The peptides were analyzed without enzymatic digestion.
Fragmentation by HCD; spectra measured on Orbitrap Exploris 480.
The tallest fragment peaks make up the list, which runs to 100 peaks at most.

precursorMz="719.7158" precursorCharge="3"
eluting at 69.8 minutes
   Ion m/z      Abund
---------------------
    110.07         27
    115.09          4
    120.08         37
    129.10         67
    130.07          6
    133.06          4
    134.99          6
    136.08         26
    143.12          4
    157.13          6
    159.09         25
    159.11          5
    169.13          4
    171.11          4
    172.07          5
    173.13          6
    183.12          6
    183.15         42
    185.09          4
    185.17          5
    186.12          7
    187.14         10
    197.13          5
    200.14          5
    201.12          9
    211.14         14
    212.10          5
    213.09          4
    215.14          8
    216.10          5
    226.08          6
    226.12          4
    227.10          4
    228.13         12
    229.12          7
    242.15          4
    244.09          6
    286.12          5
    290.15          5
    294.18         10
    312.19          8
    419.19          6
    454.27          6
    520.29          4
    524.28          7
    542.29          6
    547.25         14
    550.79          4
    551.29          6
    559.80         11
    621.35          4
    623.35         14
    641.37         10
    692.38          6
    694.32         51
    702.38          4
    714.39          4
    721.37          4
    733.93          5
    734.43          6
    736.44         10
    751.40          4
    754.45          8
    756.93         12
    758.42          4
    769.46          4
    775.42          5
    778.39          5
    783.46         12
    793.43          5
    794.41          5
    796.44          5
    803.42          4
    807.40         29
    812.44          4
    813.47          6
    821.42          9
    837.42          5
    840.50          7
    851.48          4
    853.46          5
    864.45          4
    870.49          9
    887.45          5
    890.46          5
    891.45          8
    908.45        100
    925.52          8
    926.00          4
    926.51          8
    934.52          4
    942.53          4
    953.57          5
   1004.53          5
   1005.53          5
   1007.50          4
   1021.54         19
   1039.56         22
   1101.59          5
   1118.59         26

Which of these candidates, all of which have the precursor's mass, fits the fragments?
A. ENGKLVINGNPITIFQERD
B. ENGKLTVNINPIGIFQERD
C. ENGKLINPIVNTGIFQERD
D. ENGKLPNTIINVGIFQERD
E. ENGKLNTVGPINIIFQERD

It's A: ENGKLVINGNPITIFQERD. The number of matched b and y ions is 17 for A, 8 for B, 8 for C, 8 for D and 9 for E.

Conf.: very strong
Assigned peaks: 908.45 = y7, 694.32 = y5, 183.15 = int(PI-CO), 120.08 = Imm-F, 807.40 = y6, 1118.59 = y9, 1039.56 = b10, 1021.54 = y8, 547.25 = y4, 623.35 = b6-H2O, 211.14 = int(PI), 228.13 = int(IN), 559.80 = y9^2, 294.18 = int(PIT-H2O), 187.14 = int(IT-CO), 736.44 = b7-H2O, 641.37 = b6, 754.45 = b7, 312.19 = int(PIT), 215.14 = int(IT), 925.52 = b9, 524.28 = b5-H2O, 186.12 = int(GK), 226.08 = b2-H2O, 419.19 = y3, 542.29 = b5, 244.09 = b2, 200.14 = int(IN-CO), 172.07 = int(NG), 290.15 = y2, 197.13 = int(IT-H2O), 286.12 = int(NGN), 212.10 = int(NP), 216.10 = a2, 520.29 = b10^2, 550.79 = y9-H2O^2, 926.00 = b17-NH3^2, 934.52 = b17^2